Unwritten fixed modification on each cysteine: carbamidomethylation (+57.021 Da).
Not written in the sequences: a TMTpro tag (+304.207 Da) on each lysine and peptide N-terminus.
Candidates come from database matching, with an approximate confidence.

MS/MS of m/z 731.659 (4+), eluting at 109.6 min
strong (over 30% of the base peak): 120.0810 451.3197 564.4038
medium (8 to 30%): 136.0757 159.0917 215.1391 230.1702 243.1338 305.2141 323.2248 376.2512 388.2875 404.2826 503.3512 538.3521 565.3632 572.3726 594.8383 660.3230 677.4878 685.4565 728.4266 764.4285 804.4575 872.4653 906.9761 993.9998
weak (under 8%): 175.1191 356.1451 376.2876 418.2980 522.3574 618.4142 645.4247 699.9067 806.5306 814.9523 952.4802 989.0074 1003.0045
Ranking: {"VVWDLDRPLETDCTLELLK": 0.99}
Calculated monoisotopic mass: 2922.6022 Da
Protein: Threonine--tRNA ligase 1, cytoplasmic (Tars1, Q5XHY5)
Location: 97-115
Protein's organism: Rattus norvegicus
Fragment annotation:
159.0917,immonium W
215.1391,int. TL
243.1338,int. LE
305.2141,cleaved tag
376.2876,a1
404.2826,b1
451.3197,y1
503.3512,b2
564.4038,y2
594.8383,b7++
677.4878,y3
699.9067,b9++
764.4285,b10++
804.4575,b4
806.5306,y4
814.9523,b11++
872.4653,b12++
952.4802,b13++
993.9998,b14-H2O++
1003.0045,b14++

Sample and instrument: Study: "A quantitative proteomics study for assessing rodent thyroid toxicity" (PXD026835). Derived from Rattus norvegicus. The peptides come from proteins digested with trypsin. Peptides were fragmented with HCD and the spectra were recorded on Q Exactive HF.